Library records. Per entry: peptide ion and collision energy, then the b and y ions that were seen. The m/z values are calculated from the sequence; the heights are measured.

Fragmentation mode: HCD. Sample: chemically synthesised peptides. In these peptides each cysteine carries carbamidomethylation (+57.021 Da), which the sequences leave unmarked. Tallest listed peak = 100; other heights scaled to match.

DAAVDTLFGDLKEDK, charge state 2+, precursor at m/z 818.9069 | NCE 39
147.1128 6 y1
187.0713 100 b2
258.1085 68 b3
262.1397 10 y2
357.1768 7 b4
391.1823 11 y3
472.2038 1 b5
476.2427 1 y8 2+
519.2773 17 y4
532.7848 1 y9 2+
573.2515 2 b6
632.3614 17 y5
690.3563 5 y12 2+
747.3883 3 y6
804.4098 13 y7
951.4782 14 y8
1064.5623 5 y9
1165.6100 4 y10
1280.6368 6 y11
1379.7053 1 y12

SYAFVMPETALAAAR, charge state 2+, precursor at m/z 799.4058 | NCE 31
175.1190 2 y1
246.1561 1 y2
251.1026 22 b2
317.1932 2 y3
322.1397 42 b3
388.2303 2 y4
450.2509 8 y9 2+
469.2082 17 b4
501.3144 2 y5
515.7711 5 y10 2+
568.2766 9 b5
572.3515 2 y6
673.3992 5 y7
699.3171 1 b6
802.4418 2 y8
899.4945 100 y9
1030.5350 53 y10
1129.6034 22 y11
1276.6719 7 y12
1347.7090 4 y13

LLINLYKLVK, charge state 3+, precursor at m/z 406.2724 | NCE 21
147.1128 3 y1
227.1754 14 b2
246.1812 1 y2
340.2595 1 b3
359.2653 2 y3
382.2574 1 y6 2+
439.2789 11 y7 2+
454.3024 1 b4
487.3603 1 y4
495.8210 100 y8 2+
552.3630 53 y9 2+
567.3865 1 b5
650.4236 5 y5
763.5076 7 y6
858.5447 1 b7
877.5505 10 y7
971.6288 1 b8
990.6346 1 y8

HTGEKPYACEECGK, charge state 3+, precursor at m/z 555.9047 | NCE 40
147.1128 43 y1
204.1343 50 y2
239.1139 100 b2
364.1649 99 y3
425.1779 27 b4
493.2075 25 y4
553.2729 28 b5
621.2681 25 y10 2+
622.2501 23 y5
782.2808 35 y6
853.3179 76 y7
1016.3812 30 y8
1113.4340 33 y9

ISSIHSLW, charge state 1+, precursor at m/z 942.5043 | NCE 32
205.0972 15 y1
538.2984 99 b5
542.2722 82 y4
625.3304 100 b6
738.4145 34 b7

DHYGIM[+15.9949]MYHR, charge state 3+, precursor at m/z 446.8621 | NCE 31
156.5926 7 y2 2+
175.1190 62 y1
238.1242 8 y3 2+
253.0931 100 b2
303.6445 5 y4 2+
312.1779 63 y2
367.1523 3 b6 2+
377.1622 18 y5 2+
416.1565 24 b3
433.7042 4 y6 2+
462.2149 7 y7 2+
473.1779 52 b4
475.2412 95 y3
543.7466 9 y8 2+
586.2620 67 b5
606.2817 71 y4
733.2974 13 b6
753.3171 19 y5
923.4226 5 y7

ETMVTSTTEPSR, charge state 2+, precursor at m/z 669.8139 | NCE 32
175.1190 4 y1
231.0975 13 b2
262.1510 1 y2
359.2037 28 y3
362.1380 16 b3
461.2065 3 b4
488.2463 7 y4
489.2485 1 y9 2+
562.2542 1 b5
589.2940 13 y5
649.2861 1 b6
690.3417 19 y6
777.3737 43 y7
878.4214 100 y8
977.4898 28 y9
1108.5303 12 y10
1209.5780 1 y11

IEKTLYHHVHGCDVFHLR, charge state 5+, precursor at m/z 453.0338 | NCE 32
175.1190 100 y1
213.1346 27 y3 2+
243.1339 27 b2
288.2030 60 y2
425.2619 93 y3
459.5595 25 y11 3+
502.2426 39 y8 2+
505.2458 34 y12 3+
559.6003 34 y13 3+
570.7720 79 y9 2+
572.3303 83 y4
620.3062 36 y10 2+
630.9775 50 y15 3+
671.3987 45 y5
688.8356 46 y11 2+
757.3651 34 y12 2+
1003.4778 33 y8

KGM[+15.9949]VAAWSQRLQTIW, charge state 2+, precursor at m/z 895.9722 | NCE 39
186.1237 37 b2
205.0972 69 y1
318.1812 31 y2
333.1591 50 b3
432.2275 19 b4
503.2646 20 b5
566.2900 14 b10 2+
574.3018 18 b6
609.3250 12 y9 2+
686.8613 11 b12 2+
737.3852 8 b13 2+
816.4727 18 y6
944.5312 33 y7
1031.5632 100 y8
1217.6426 89 y9
1288.6797 91 y10
1359.7168 88 y11
1458.7852 18 y12

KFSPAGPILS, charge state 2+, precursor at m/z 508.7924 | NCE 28
106.0499 11 y1
219.1339 27 y2
276.1707 3 b2
294.6606 1 b6 2+
343.1870 32 b7 2+
363.2027 7 b3
399.7291 11 b8 2+
429.2708 2 y4
456.2711 6 b9 2+
460.2554 1 b4
486.2922 2 y5
531.2925 4 b5
588.3140 26 b6
654.3821 5 y7
685.3668 2 b7
741.4141 1 y8
798.4509 100 b8
911.5349 15 b9

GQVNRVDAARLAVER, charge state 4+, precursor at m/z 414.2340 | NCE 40
175.1190 100 y1
186.0873 12 b2
272.1680 10 y7 3+
285.1557 2 b3
403.2299 9 y3
407.7483 5 y7 2+
419.2458 3 y11 3+
443.2669 31 y8 2+
457.2601 10 y12 3+
474.2671 17 y4
490.2830 13 y13 3+
500.7803 12 y9 2+
550.3146 9 y10 2+
555.2997 4 b5
587.3511 17 y5
628.3651 3 y11 2+

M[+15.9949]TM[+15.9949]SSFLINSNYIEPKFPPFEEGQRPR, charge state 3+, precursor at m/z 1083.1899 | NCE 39
175.1190 30 y1
249.0903 57 b2
272.1717 32 y2
307.1801 13 y5 2+
396.1258 21 b3
558.2833 55 y9 2+
606.8096 100 y10 2+
613.3528 41 y5
680.3439 16 y11 2+
742.3954 18 y6
792.9177 70 y13 2+
857.4390 11 y14 2+
1115.5316 12 b19 2+
1115.5592 12 y9
1212.6119 47 y10
1359.6804 15 y11